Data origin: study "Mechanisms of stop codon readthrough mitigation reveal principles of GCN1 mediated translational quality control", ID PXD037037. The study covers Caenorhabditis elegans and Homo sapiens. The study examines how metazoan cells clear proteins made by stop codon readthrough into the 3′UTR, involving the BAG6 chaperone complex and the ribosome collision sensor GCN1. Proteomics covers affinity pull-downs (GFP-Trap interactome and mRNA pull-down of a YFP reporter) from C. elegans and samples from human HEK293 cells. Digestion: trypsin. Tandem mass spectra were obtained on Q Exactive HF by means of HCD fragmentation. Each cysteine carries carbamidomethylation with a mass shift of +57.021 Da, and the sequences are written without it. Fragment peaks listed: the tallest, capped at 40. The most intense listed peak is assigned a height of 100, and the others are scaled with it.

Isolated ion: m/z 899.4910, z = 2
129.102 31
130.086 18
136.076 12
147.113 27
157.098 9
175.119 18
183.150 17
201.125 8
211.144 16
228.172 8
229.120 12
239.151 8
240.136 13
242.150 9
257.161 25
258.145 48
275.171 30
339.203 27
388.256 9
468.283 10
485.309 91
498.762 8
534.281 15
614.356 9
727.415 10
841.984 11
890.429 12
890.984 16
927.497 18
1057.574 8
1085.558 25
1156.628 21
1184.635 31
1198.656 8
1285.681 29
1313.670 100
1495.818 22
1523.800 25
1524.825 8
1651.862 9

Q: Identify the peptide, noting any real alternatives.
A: DRITLQAESAVEPLQK, 0.98

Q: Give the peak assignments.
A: 1313.67: b12 | 485.31: y4 | 258.15: y2-NH3 | 129.10: y1-H2O | 1184.64: b11 | 275.17: y2 | 1285.68: a12 | 147.11: y1 | 339.20: internal-PLQ | 1523.80: b14 | 257.16: y2-H2O | 1085.56: b10 | 1495.82: a14 | 1156.63: a11 | 130.09: y1-NH3 | 927.50: b8 | 183.15: internal-PL-CO | 211.14: internal-PL | 890.98: prec-NH3++ | 534.28: b10-H2O++ | 229.12: internal-VE | 841.98: y15++ | 468.28: y4-NH3 | 727.42: b6 | 242.15: internal-LQ | 1651.86: b15 | 614.36: y5 | 388.26: y3 | 498.76: b9-H2O++ | 201.13: internal-VE-CO

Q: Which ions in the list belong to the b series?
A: b6, b8, b10, b11, b12, b14 and b15.

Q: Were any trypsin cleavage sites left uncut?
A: 1: after R2.

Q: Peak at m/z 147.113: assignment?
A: At m/z 147.113: y1, corresponding to the last residue (K), charge 1+.